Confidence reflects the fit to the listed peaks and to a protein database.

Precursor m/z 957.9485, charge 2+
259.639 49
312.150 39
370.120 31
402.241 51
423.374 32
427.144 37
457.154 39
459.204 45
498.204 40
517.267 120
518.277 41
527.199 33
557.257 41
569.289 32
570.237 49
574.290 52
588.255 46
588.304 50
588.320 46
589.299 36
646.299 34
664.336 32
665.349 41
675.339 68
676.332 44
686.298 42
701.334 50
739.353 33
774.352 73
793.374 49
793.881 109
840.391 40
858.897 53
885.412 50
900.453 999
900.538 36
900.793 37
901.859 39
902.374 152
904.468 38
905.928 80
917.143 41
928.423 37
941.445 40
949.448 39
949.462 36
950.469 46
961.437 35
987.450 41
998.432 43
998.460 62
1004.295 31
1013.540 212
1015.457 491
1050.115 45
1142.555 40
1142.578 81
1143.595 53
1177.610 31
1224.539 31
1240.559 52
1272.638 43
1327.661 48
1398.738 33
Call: SLEEEGQELPQSADVQR
Estimated confidence: 0.99
Mods: none; Calculated mass: 1913.8967 Da; Species: Homo sapiens; Precursor neutral mass: 1913.882 Da
Peak identities: {"b3-H2O": 312.150, "y3": 402.241, "b4": 459.204, "y4": 517.267, "b5-H2O": 570.237, "b5": 588.255, "y5": 588.304, "y12 2+": 664.336, "y6": 675.339, "y14 2+": 793.374, "y8": 900.453, "b8": 902.374, "y16-NH3 2+": 905.928, "parent-NH3 2+": 949.448, "b9-NH3": 998.432, "y9": 1013.540, "b9": 1015.457, "y10": 1142.578, "b11": 1240.559, "y12": 1327.661}

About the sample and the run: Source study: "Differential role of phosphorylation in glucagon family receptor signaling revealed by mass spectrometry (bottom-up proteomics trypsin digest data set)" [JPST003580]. Taxonomy: Homo sapiens. Sample conditions: strain: FreeStyle 293-F; material: cells; treatment: vehicle (DMSO); time: 10 min. Enzymatic digestion was performed using trypsin.